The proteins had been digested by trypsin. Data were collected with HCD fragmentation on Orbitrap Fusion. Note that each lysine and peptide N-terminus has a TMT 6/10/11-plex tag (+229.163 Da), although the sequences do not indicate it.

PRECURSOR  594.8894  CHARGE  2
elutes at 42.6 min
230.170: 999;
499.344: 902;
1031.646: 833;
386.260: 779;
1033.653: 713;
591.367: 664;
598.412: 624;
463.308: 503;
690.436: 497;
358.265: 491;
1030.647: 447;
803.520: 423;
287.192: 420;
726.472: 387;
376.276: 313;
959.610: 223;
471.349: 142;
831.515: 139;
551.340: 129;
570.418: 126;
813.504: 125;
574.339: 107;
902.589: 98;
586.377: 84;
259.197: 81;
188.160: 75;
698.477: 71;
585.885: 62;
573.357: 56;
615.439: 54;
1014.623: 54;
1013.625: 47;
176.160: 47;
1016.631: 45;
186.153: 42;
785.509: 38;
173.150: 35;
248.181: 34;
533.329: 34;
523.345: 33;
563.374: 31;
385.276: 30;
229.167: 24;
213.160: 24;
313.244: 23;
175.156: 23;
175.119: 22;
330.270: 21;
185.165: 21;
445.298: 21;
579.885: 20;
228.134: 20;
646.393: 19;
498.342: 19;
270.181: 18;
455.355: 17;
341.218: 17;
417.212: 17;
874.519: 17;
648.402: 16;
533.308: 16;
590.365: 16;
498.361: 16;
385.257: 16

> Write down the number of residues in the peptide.
Its length is 7 residues.

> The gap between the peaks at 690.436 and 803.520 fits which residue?
Observed 113.084, residue mass 113.084, matched to leucine or isoleucine (L/I).

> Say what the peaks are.
376.276 = y1 +K; 463.308 = y2 +S; 591.367 = y3 +Q; 690.436 = y4 +V; 803.520 = y5 +L; 902.589 = y6 +V; 287.192 = b1 +G; 386.260 = b2 +V; 499.344 = b3 +L; 598.412 = b4 +V; 726.472 = b5 +Q; 813.504 = b6 +S; 445.298 = y2-H2O; 573.357 = y3-H2O; 574.339 = y3-NH3; 785.509 = y5-H2O; 259.197 = a1; 358.265 = a2; 471.349 = a3; 570.418 = a4; 698.477 = a5; 585.885 = p-H2O++; 586.377 = p-NH3++; 185.165 = internal VL-CO; 213.160 = internal VL; 228.134 = internal VQ; 341.218 = internal LVQ; 230.170 = intact tag

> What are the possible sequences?
GVLVQSK (very high)

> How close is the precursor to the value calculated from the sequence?
Calc. m/z 594.8895, error -0.1 ppm.

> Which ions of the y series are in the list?
y1, y2, y3, y4, y5 and y6.